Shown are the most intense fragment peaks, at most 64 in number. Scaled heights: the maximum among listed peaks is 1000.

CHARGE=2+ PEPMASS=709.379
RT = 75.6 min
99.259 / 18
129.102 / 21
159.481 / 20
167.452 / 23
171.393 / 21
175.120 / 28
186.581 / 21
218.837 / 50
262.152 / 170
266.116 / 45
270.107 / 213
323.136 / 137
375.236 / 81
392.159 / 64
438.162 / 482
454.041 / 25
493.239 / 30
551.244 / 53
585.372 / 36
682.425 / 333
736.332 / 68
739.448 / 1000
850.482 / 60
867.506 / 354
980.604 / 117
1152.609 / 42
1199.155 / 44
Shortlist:
  (-17.03)-QGPGDLQGPPIISR - 0.99
Mods: cyclisation to pyroglutamate on the N-terminus
Calculated mass: 1416.7361 Da
Share of listed intensity explained: 89%
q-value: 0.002
From protein: Disintegrin and metalloproteinase domain-containing protein 15 (ADAM15, Q13444)
Position in protein: 155-168
Organism: Homo sapiens
Peak identities: 175.120 y(1), 262.152 y(2), 375.236 y(3), 585.372 y(5), 682.425 y(6), 739.448 y(7), 867.506 y(8), 980.604 y(9), 266.116 b(3), 323.136 b(4), 438.162 b(5), 551.244 b(6), 736.332 b(8), 850.482 y(8)-17, 270.107 internal PGD

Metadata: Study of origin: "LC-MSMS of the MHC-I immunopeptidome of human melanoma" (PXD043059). The sample derives from Homo sapiens. Recorded for this sample: extract: MHC class I immunoprecipitated peptides. Digestion: none; peptides measured without protease treatment. MS/MS acquired on orbitrap.